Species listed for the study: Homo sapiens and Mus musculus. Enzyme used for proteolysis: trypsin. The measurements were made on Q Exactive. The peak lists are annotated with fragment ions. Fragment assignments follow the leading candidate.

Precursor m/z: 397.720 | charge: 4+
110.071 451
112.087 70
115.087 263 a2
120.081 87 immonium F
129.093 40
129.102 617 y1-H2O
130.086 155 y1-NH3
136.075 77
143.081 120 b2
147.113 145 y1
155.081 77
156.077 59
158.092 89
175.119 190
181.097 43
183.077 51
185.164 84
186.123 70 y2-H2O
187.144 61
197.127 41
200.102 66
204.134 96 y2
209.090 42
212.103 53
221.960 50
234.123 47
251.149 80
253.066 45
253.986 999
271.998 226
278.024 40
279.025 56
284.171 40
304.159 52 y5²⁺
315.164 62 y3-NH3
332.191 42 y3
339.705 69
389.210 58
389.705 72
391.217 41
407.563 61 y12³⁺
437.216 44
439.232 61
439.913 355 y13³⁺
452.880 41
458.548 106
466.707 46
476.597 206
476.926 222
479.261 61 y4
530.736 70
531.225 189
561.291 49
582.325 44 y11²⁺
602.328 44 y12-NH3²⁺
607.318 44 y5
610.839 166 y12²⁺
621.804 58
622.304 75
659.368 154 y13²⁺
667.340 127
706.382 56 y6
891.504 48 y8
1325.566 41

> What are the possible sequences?
AAQPGSGKGKVQFQGK
Match probability: 0.99